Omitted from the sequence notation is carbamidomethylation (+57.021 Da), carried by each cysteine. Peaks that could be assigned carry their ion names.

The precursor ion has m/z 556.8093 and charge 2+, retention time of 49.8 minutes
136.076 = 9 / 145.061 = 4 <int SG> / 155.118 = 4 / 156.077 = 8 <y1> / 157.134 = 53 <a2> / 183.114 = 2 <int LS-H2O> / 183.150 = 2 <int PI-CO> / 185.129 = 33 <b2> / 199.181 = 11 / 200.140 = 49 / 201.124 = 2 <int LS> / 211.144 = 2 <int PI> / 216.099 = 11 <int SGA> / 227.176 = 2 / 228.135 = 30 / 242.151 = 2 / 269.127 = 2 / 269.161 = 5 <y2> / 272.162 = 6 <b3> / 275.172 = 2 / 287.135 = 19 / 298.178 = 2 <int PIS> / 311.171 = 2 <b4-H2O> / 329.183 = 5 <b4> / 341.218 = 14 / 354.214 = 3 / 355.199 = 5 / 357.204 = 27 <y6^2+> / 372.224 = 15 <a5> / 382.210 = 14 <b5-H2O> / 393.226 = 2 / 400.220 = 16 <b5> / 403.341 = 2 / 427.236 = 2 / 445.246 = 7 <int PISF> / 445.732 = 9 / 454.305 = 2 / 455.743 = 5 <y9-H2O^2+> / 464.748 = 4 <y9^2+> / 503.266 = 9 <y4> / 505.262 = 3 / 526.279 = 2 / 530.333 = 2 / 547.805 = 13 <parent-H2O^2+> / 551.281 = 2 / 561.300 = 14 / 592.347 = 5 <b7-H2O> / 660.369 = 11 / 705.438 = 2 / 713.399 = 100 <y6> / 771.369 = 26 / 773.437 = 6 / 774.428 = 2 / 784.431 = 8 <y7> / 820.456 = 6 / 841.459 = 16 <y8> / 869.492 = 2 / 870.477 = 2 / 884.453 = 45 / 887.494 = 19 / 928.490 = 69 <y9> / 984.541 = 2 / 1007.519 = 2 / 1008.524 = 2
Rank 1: ALSGAPISFIH [very strong, 99%]
PTMs: none | Theoretical neutral mass: 1111.6026 Da | Precursor mass error: +1.3 ppm | Share of listed intensity explained: 58% | Protein match: Gastrin/cholecystokinin type B receptor (CCKBR, P32239) | Species: Homo sapiens | Observed mass: 1111.604 Da

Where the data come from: Species of origin: Homo sapiens. Fragmentation: HCD.